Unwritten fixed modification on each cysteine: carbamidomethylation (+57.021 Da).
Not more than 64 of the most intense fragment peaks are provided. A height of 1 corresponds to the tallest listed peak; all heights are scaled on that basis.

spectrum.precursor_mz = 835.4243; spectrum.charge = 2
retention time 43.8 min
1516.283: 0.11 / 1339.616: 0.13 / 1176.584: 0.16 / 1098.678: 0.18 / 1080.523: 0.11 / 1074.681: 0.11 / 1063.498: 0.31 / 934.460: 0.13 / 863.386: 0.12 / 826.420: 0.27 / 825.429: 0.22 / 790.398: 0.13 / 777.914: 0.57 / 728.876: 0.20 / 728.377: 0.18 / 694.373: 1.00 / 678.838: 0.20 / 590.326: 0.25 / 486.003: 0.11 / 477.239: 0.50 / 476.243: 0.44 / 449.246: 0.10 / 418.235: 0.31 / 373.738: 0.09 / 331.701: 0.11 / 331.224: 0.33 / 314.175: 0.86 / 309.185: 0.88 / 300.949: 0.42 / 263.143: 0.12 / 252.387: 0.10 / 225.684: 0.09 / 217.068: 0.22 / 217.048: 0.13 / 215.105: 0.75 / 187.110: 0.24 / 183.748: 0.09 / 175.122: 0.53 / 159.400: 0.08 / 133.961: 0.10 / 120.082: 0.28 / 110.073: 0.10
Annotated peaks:
* 175.12 = y1
* 331.22 = y2
* 694.37 = y5
* 476.24 = y8^2
* 1080.52 = y9
* 678.84 = y11^2
* 728.38 = y12^2
* 777.91 = y13^2
* 215.11 = b2
* 314.18 = b3
* 477.24 = b4
* 590.33 = b5
* 790.40 = b7
* 1339.62 = b12
* 934.46 = y8-NH3
* 1063.50 = y9-NH3
* 1176.58 = y10-NH3
* 187.11 = a2
* 449.25 = a4
* 826.42 = precursor-H2O^2
* 263.14 = internal-VY
* 728.88 = y12^2 13C
Proposed peptide: DVVYIEAADAYERR
Assignment confidence: high
Close rivals: none close
Molecular formula: C73H112N20O25 | Calculated mass: 1668.8107 Da | Precursor mass error: +13.9 ppm | Protein match: Isoleucine--tRNA ligase (ileS, A0AAW8R899) | Neutral mass: 1668.834 Da | Residues whose order the peaks leave open: A8-D9, A10-E12

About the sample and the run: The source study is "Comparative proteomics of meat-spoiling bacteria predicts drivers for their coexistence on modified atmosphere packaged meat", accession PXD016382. Recorded for this sample: material: bacterial cells; medium: meat simulation medium; time: exponential growth phase. Proteolytic enzyme: trypsin. MS instrument: Q Exactive HF-X | fragmentation: HCD.